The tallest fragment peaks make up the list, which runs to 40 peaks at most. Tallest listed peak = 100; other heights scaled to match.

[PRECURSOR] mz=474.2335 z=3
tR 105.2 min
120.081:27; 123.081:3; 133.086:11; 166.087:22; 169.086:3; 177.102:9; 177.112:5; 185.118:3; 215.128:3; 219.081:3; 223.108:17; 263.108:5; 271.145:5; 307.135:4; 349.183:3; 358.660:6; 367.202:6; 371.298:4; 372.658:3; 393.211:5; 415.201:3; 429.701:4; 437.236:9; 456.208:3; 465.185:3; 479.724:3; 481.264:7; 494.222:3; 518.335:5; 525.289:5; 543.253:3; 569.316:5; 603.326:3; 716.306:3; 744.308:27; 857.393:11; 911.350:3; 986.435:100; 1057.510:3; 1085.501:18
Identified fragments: y1 (166.087), y2 (223.108), b6 (744.308), b6(2+) (372.658), b7 (857.393), b8 (986.435), b9 (1085.501), b9(2+) (543.253), a9 (1057.510), imm F (120.081)
Best match: RHDDGYLEVIGF, 0.75; or RHDDGYIEVIGF, 0.25
Measured neutral mass: 1419.679 Da

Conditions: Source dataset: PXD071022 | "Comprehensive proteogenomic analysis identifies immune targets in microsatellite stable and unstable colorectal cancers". Sample origin: Homo sapiens. Sample details: material: primary tumor tissue (colon); clinical group: colorectal adenocarcinoma; extract: HLA class I peptides (W6/32 immunoprecipitation). The peptides were measured without protease digestion. Acquisition was done on Orbitrap Ascend.